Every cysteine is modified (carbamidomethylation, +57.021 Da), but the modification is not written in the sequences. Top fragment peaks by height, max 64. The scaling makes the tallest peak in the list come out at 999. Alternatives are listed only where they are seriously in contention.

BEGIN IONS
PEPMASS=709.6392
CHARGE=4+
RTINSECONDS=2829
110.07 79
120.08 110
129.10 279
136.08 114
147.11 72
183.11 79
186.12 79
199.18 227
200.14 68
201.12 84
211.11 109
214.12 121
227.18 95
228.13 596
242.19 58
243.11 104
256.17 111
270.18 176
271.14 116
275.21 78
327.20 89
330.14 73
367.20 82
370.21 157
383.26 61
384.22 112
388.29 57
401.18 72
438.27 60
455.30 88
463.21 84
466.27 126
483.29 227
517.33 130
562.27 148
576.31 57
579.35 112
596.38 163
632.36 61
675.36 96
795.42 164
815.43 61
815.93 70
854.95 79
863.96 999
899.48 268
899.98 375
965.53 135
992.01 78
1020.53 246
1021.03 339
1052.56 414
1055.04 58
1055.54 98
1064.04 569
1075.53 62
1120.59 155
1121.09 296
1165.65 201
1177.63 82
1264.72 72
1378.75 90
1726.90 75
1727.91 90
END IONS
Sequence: INVGVILSGGQAPGGHNVISGLYDELKK, 0.99
Modifications: none
Explained intensity: 95%
Protein match: Pyrophosphate--fructose 6-phosphate 1-phosphotransferase (pfp, A0A2M8TLD3)
Taxon: Prevotella intermedia
Stretches of unproven order: I1-N2, G10-Q11, G14-H16, G21-L22
Assigned peaks:
  110.07 Imm-H
  129.10 y1-H2O
  136.08 Imm-Y
  147.11 y1
  183.11 internal-LS-H2O
  186.12 internal-NV-CO
  199.18 internal-IL-CO
  200.14 a2
  201.12 internal-LS
  211.11 b2-NH3
  214.12 internal-NV
  227.18 internal-IL
  228.13 b2
  242.19 internal-LK
  243.11 internal-GGQ
  256.17 internal-VGV
  270.18 internal-GVI
  271.14 internal-NVG
  275.21 y2
  327.20 b3
  330.14 internal-SGGQ
  367.20 b4-NH3
  370.21 internal-NVGV
  383.26 internal-GVIL
  384.22 b4
  388.29 y3
  455.30 a5
  463.21 internal-PGGHN
  466.27 b5-NH3
  483.29 b5
  517.33 y4
  562.27 internal-PGGHNV
  576.31 y16^3
  579.35 b6-NH3
  596.38 b6
  632.36 y5
  795.42 y6
  815.43 y15^2
  815.93 y15^2 M+1
  854.95 y16-H2O^2
  863.96 y16^2
  899.48 y17^2
  899.98 y17^2 M+1
  965.53 y8
  992.01 y19^2
  1020.53 y20^2
  1021.03 y20^2 M+1
  1052.56 y9
  1055.04 y21-H2O^2
  1055.54 y21-NH3^2
  1064.04 y21^2
  1120.59 y22^2
  1121.09 y22^2 M+1
  1165.65 y10
  1264.72 y11
  1378.75 y12
  1726.90 y16
  1727.91 y16 M+1

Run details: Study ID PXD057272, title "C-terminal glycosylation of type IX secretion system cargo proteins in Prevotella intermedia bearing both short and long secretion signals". This sample is of Prevotella intermedia ATCC 25611 = DSM 20706 origin. Sample details: strain: ATCC 25611; medium: brain-heart infusion and tryptic soy broth with hemin, vitamin K and cysteine; time: 24 h growth. Proteolytic enzyme: trypsin. The instrument in this experiment was Orbitrap Fusion Lumos.